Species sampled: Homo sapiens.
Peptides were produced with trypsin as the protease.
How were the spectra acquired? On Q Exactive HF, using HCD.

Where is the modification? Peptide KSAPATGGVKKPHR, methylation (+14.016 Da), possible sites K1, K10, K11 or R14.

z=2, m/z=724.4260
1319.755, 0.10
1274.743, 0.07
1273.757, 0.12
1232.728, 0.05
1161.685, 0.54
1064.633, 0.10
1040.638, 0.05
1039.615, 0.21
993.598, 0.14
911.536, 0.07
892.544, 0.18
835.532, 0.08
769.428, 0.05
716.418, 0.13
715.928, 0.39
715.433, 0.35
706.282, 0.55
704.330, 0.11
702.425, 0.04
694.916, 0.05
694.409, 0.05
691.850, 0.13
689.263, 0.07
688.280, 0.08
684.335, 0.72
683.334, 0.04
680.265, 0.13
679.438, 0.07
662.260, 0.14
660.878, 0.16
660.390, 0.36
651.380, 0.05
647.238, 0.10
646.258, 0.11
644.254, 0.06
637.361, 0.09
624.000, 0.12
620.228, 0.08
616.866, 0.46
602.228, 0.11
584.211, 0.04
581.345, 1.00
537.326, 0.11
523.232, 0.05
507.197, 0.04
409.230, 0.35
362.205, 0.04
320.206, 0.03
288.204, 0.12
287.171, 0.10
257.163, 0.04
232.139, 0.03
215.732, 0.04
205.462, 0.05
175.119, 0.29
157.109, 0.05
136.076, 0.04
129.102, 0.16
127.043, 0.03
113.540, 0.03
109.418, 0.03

The site is K10, that is, KSAPATGGVK[Methyl]KPHR. Supporting ion data: y4 at 537.326 and b10 at 911.536. Fit: K10, not K11. The evidence from y1 at 175.119, y3 at 409.230 and b11 at 1039.615 fits K10 and not R14. The ion evidence from y11++ at 581.345, y12++ at 616.866 and y11 at 1161.685 matches a modified K10 and not a modification on K1.

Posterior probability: 90%
Peaks accounted for:
581.35: y11++
1161.69: y11
616.87: y12++
715.93: precursor-NH3++
660.39: y13++
409.23: y3
715.43: precursor-H2O++
175.12: y1
1039.62: b11
892.54: y8
993.60: y9
1273.76: b13
537.33: y4
287.17: b3
1319.76: y13
1064.63: y10
835.53: y7
911.54: b10
679.44: y5
1232.73: y12
157.11: y1-H2O
769.43: b9
651.38: y13-H2O++